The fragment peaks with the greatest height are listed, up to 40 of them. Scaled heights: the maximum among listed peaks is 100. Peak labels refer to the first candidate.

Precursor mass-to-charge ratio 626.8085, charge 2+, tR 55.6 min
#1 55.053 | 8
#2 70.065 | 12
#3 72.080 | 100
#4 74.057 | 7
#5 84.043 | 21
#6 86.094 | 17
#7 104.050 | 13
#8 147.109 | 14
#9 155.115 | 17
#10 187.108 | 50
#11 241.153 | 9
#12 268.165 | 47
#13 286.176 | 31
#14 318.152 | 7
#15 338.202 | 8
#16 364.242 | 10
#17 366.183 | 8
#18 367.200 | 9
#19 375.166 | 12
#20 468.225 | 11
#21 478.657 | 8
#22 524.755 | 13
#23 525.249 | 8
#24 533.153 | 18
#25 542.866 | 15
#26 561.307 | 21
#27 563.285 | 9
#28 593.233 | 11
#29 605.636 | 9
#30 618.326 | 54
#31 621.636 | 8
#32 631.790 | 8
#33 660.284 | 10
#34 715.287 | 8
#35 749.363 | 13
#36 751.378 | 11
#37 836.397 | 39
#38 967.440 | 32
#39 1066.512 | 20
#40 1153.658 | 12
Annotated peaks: [(367.200, "y3"), (561.307, "y5"), (618.326, "y6"), (749.363, "y7"), (836.397, "y8"), (967.440, "y9"), (1066.512, "y10"), (187.108, "b2"), (286.176, "b3"), (524.755, "y10-H2O++"), (525.249, "y10-NH3++"), (268.165, "b3-H2O"), (70.065, "P immonium"), (72.080, "V immonium")]
Top hit: VSVMSMGPPGYK, secure, 99%
Calculated monoisotopic mass: 1251.5992 Da | Precursor error: +2.6 ppm | Measured neutral mass: 1251.602 Da

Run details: The biological material was derived from Haloferax mediterranei ATCC 33500. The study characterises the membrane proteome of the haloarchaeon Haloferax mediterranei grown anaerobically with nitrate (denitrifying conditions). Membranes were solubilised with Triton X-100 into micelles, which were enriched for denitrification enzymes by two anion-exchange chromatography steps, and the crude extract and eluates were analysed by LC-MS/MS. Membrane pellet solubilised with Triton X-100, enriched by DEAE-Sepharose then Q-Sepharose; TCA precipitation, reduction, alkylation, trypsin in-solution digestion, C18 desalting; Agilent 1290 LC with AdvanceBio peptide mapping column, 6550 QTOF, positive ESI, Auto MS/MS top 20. Digestion was done with trypsin. Fragmentation: CID.